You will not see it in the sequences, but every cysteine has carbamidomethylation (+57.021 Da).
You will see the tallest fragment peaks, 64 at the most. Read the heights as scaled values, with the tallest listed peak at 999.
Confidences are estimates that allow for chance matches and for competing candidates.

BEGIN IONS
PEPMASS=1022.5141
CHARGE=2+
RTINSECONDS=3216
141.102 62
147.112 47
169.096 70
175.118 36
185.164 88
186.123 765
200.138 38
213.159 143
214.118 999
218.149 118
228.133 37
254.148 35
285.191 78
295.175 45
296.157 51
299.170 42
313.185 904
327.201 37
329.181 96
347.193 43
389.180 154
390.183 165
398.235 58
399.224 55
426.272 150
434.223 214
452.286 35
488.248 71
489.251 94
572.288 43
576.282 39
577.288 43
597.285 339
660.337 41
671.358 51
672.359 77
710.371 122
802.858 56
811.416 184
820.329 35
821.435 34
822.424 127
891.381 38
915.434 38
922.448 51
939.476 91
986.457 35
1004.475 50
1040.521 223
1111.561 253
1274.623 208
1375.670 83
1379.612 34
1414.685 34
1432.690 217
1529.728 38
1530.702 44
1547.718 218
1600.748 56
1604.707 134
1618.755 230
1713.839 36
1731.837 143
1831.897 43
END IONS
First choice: NVVLADGTYATQTIYSEAK
P(correct): 99%
PTMs: none
Monoisotopic mass: 2043.0161 Da
Matched intensity: 77%
Cleavages seen: 17 of 18
Protein match: Coatomer subunit beta (COPbeta, B7FZV8)
Position in protein: 536-554
Precursor neutral mass: 2043.014 Da
Ions assigned:
ion	m/z
y1	147.112
y2	218.149
y3	347.193
y4	434.223
y5	597.285
y6	710.371
y7	811.416
y8	939.476
y9	1040.521
y10	1111.561
y11	1274.623
y12	1375.670
y13	1432.690
y14	1547.718
y15	1618.755
y16	1731.837
b2	214.118
b3	313.185
b4	426.272
y2-H2O	200.138
y3-H2O	329.181
y8-NH3	922.448
y13-H2O	1414.685
y14-NH3	1530.702
y15-H2O	1600.748
y16-H2O	1713.839
b3-H2O	295.175
b3-NH3	296.157
a2	186.123
a3	285.191
internal VL-CO	185.164
internal VL	213.159
internal VLAD	399.224

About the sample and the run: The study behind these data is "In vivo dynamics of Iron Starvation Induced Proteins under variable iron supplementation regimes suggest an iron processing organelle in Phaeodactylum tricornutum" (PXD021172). Source species: Phaeodactylum tricornutum. Proteins were subjected to digestion with trypsin. Which instrument? Q Exactive Plus.